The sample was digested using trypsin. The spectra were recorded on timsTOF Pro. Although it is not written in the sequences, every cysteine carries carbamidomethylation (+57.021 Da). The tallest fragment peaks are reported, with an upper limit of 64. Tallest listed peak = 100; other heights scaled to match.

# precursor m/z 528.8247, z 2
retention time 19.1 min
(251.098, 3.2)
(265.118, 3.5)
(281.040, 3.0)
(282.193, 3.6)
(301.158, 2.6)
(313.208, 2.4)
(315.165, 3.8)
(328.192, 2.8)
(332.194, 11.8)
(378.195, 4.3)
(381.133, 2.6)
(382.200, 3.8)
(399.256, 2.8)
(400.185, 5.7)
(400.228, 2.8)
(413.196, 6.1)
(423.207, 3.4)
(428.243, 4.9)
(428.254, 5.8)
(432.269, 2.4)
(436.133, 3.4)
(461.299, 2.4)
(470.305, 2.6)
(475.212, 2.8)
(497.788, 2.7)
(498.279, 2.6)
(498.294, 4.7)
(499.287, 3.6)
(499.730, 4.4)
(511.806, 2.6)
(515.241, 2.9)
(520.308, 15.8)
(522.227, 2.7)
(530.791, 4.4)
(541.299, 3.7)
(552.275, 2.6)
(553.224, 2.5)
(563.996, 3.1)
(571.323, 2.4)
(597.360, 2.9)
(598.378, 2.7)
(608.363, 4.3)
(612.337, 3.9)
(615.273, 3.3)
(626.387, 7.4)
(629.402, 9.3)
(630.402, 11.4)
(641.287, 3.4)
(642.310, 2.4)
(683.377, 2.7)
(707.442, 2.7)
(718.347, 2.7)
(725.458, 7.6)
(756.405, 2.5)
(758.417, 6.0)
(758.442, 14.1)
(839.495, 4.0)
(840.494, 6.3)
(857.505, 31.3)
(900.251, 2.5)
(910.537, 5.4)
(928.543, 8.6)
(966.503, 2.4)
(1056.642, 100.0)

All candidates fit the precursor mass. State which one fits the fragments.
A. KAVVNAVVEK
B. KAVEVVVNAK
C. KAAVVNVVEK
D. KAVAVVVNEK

Candidate B.

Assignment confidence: 0.99
Interpreted peaks: 332.194: y3, 629.402: y6, 758.442: y7, 857.505: y8, 928.543: y9, 428.254: b4, 626.387: b6, 725.458: b7, 839.495: b8, 910.537: b9, 315.165: y3-17, 840.494: y8-17, 707.442: b7-18, 520.308: precursor-17^2, 1056.642: precursor